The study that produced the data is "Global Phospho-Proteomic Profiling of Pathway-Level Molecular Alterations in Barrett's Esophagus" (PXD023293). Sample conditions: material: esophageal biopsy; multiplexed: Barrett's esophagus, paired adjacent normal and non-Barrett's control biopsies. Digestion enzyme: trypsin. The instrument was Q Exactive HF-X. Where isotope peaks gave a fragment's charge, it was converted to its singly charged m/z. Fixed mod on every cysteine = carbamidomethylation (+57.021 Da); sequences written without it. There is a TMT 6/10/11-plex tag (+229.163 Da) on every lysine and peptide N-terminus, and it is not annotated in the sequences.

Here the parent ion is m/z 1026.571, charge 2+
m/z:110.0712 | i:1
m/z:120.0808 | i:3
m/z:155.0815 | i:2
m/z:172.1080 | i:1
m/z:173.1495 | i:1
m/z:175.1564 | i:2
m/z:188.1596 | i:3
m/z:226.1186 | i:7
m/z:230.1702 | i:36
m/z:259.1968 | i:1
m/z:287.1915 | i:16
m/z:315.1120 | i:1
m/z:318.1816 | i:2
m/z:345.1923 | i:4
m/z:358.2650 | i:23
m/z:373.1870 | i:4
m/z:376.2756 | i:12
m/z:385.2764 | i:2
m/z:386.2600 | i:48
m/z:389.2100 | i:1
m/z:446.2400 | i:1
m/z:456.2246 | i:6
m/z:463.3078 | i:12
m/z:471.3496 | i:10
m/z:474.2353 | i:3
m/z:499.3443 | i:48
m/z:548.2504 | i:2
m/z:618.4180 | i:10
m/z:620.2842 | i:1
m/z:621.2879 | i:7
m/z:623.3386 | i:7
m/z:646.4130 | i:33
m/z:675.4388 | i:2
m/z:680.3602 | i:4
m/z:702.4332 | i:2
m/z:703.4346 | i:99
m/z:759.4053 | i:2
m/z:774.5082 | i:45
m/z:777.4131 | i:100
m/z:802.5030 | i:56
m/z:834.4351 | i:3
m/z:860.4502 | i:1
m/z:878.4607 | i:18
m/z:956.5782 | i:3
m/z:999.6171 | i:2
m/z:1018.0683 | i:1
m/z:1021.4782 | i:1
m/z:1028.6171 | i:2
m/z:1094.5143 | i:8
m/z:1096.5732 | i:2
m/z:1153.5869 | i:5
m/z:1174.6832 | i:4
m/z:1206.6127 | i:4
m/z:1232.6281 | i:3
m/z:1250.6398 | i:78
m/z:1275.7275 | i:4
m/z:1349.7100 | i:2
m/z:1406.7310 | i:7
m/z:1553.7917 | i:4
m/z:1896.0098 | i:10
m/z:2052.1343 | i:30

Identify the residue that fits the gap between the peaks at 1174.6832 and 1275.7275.
The residue mass of threonine (T) is 101.0477, which matches the gap of 101.0443.

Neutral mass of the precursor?
Take the m/z, subtract 1.00728, multiply what remains by 2, and you get 2051.127 Da.

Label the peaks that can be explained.
376.2756 is y(1), 463.3078 is y(2), 623.3386 is y(3), 680.3602 is y(4), 777.4131 is y(5), 878.4607 is y(6), 1096.5732 is y(8), 1153.5869 is y(9), 1250.6398 is y(10), 1349.7100 is y(11), 1406.7310 is y(12), 1553.7917 is y(13), 287.1915 is b(1), 386.2600 is b(2), 499.3443 is b(3), 646.4130 is b(4), 703.4346 is b(5), 802.5030 is b(6), 956.5782 is b(8), 1174.6832 is b(10), 1275.7275 is b(11), 759.4053 is y(5)-H2O, 860.4502 is y(6)-H2O, 1232.6281 is y(10)-H2O, 259.1968 is a(1), 358.2650 is a(2), 471.3496 is a(3), 618.4180 is a(4), 675.4388 is a(5), 774.5082 is a(6), 2052.1343 is prec, 155.0815 is PG internal, 226.1186 is PGA internal, 315.1120 is PGC internal, 318.1816 is LFG internal, 373.1870 is PGAF internal, 474.2353 is PGAFT internal, 120.0808 is imm(F), 230.1702 is cleaved tag

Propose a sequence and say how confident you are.
#1 GVLFGVPGAFTPGCSK 0.99

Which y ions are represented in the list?
y1, y2, y3, y4, y5, y6, y8, y9, y10, y11, y12 and y13.